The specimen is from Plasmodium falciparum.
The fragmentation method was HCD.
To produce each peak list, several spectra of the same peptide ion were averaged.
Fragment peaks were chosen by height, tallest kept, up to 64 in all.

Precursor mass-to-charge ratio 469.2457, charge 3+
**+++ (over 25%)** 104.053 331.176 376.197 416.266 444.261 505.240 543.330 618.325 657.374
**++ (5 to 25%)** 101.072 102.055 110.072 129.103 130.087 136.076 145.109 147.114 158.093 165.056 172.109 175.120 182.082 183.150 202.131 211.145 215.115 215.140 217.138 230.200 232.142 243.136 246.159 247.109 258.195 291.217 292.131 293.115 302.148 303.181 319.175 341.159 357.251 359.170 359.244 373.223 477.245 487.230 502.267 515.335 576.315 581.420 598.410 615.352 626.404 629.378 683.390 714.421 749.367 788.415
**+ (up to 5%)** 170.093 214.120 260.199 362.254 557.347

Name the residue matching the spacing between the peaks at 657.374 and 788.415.
Measured gap 131.041 versus residue mass 131.040: a match to methionine (M).

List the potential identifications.
(+144.10)-GEIVNMLEGSGR 99%

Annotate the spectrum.
175.12 = y1 +R; 232.14 = y2 +G; 319.18 = y3 +S; 376.20 = y4 +G; 505.24 = y5 +E; 618.33 = y6 +L; 749.37 = y7 +M; 202.13 = b1 +(+144.10)-G; 331.18 = b2 +E; 444.26 = b3 +I; 543.33 = b4 +V; 657.37 = b5 +N; 788.42 = b6 +M; 158.09 = y1-NH3; 215.12 = y2-NH3; 302.15 = y3-NH3; 359.17 = y4-NH3; 487.23 = y5-H2O; 303.18 = a2; 416.27 = a3; 515.34 = a4; 629.38 = a5; 214.12 = internal VN; 215.14 = internal EI-CO; 243.14 = internal EI; 102.06 = imm E; 104.05 = imm M; 145.11 = tag ion

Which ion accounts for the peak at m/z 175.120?
That peak, m/z 175.120, is y1: the last residue (R), charge 1+.

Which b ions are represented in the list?
b1, b2, b3, b4, b5 and b6.